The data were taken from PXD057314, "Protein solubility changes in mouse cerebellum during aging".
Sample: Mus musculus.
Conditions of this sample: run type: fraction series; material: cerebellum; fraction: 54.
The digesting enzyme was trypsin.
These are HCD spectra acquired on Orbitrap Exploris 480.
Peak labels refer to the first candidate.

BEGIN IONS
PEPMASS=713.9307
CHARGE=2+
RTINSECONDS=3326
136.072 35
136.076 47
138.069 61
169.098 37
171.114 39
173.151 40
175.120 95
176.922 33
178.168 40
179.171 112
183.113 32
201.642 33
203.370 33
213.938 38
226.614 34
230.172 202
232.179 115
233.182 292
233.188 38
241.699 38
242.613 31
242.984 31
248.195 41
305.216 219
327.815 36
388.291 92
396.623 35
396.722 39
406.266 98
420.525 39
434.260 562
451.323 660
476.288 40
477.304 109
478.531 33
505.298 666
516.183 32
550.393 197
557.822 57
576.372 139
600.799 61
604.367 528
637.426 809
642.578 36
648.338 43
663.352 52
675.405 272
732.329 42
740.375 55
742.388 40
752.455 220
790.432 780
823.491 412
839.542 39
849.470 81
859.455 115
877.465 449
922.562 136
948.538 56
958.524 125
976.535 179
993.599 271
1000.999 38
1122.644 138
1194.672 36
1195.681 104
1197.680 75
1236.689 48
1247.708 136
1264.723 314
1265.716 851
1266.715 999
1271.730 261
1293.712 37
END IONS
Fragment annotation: y1 at 451.323 | y2 at 550.393 | y3 at 637.426 | y6 at 922.562 | y7 at 993.599 | b1 at 434.260 | b2 at 505.298 | b5 at 790.432 | b6 at 877.465 | b7 at 976.535 | b6-H2O at 859.455 | b7-H2O at 958.524 | a1 at 406.266 | a2 at 477.304 | a6 at 849.470 | a7 at 948.538 | intact tag at 305.216
Peptide call: [TMTpro]-EATPSSVK[TMTpro]
Certainty: high
Other possibilities: n/a
Modified residues: a TMTpro tag on the N-terminus and a TMTpro tag on K8
Precursor error: +10.1 ppm
Cleavages seen: 5 of 7
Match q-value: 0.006
Protein match: P2Y purinoceptor 13 (P2ry13, Q9D8I2)
Location: 167-174
Species: Mus musculus
Order not fixed by the main ion series: T3-S5